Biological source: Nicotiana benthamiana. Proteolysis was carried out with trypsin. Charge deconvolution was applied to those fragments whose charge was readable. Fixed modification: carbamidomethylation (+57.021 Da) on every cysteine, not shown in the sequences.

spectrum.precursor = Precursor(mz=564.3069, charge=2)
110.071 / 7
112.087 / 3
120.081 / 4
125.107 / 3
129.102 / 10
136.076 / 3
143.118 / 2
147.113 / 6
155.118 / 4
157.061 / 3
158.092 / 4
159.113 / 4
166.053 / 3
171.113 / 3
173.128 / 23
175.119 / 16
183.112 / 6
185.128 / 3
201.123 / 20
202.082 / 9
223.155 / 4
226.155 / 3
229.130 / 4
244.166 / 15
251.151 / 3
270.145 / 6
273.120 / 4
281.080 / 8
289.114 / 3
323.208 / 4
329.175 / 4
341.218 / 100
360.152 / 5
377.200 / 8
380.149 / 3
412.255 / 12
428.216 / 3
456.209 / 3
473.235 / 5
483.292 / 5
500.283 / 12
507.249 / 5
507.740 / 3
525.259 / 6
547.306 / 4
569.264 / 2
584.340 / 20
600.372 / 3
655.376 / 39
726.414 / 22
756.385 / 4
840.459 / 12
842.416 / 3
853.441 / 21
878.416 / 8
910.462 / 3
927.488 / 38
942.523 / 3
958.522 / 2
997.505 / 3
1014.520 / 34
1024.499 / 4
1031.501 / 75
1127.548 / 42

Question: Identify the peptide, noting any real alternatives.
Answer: LSSNAATAAPPK - very high, 99%

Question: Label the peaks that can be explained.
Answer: y1-18 129.102; y1 147.113; a2 173.128; b2-18 183.112; b2 201.123; int(SN) 202.082; y2-18 226.155; y2 244.166; b3-18 270.145; int(SNA) 273.120; int(SSN) 289.114; y3-18 323.208; y3 341.218; int(SSNA) 360.152; y4 412.255; b5-17 456.209; b5 473.235; y5 483.292; y6 584.340; y7 655.376; y8 726.414; y9 840.459; y10-17 910.462; y10 927.488; y11 1014.520